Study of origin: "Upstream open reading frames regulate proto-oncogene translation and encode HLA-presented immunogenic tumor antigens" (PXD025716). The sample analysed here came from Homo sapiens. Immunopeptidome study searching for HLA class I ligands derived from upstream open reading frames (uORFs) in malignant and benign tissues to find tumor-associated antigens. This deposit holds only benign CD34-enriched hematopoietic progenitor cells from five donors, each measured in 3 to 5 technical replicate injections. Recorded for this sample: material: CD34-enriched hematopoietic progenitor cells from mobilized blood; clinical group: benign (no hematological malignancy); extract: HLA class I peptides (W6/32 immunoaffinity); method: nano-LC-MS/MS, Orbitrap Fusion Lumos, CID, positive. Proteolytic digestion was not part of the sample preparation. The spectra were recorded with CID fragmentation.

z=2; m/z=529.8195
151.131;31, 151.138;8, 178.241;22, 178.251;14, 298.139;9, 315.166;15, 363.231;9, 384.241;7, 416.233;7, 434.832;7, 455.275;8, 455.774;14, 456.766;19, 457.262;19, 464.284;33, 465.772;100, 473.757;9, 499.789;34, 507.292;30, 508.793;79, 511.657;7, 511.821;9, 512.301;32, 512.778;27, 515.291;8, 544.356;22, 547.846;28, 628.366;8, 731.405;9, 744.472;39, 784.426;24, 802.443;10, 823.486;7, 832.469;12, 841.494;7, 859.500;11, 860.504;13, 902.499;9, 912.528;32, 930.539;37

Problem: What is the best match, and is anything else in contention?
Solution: KADSIIRQK (99%)

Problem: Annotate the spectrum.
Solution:
544.356 → y4
744.472 → y6
859.500 → y7
930.539 → y8
465.772 → y8^2+
315.166 → b3
628.366 → b6
912.528 → b8
456.766 → b8^2+
841.494 → y7-18
457.262 → y8-17^2+
298.139 → b3-17

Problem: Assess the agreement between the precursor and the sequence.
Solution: The calculated value is m/z 529.8195, and the resulting error is +0.1 ppm.

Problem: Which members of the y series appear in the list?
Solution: y4, y6, y7 and y8.

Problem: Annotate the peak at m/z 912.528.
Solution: m/z 912.528 is identified as b8, representing the first 8 residues (KADSIIRQ), charge 1+.